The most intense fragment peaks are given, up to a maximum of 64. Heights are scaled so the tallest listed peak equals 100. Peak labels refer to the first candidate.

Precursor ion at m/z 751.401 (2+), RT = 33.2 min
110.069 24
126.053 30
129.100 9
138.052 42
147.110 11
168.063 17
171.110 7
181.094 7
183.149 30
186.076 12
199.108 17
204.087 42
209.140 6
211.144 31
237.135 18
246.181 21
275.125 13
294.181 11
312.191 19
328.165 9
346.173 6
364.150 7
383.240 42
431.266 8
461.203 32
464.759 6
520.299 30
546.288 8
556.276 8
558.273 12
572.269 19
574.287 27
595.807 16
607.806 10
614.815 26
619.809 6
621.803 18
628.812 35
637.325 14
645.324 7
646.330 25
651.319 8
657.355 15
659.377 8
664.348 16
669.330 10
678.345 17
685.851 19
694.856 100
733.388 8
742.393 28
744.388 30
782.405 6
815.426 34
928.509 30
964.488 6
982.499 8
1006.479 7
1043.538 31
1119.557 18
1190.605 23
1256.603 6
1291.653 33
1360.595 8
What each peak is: y1 +K = 147.110; y2 +V = 246.181; y3 +H = 383.240; y4 +H = 520.299; y5 +H = 657.355; y6 +S = 744.388; y7 +A = 815.426; y8 +L = 928.509; y8++ = 464.759; y9 +D = 1043.538; y10 +F = 1190.605; y10++ = 595.807; y11 +T = 1291.653; y11++ = 646.330; y12++ +P = 694.856; b2 +LP = 211.144; b3 +T = 312.191; b5 +FD = 574.287; b9 = 982.499; b10 +H = 1119.557; b11++ +H = 628.812; b12++ +V = 678.345; y11-H2O++ = 637.325; y12-H2O++ = 685.851; b3-H2O = 294.181; b5-H2O = 556.276; b9-H2O = 964.488; b11-H2O++ = 619.809; a2 = 183.149; a5 = 546.288; precursor-H2O++ = 742.393; int(PT) = 199.108; int(HV-CO) = 209.140; int(HV) = 237.135; int(HH) = 275.125; int(PTF-H2O) = 328.165; int(PTF) = 346.173; int(TFD) = 364.150; int(PTFD) = 461.203; int(PTFDLA) = 645.324; immonium H = 110.069
Suggested sequence: LPTFDLASHHHVK
Confidence: almost certain, 99%
Elemental formula: C69H104N20O18
Monoisotopic mass: 1500.7837 Da
Protein: Mitogen-activated protein kinase kinase kinase 5 (MAP3K5, Q99683)
Position in protein: 340-352

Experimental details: The sample was prepared from Homo sapiens. Protease used: trypsin. For these spectra the fragmentation method was HCD.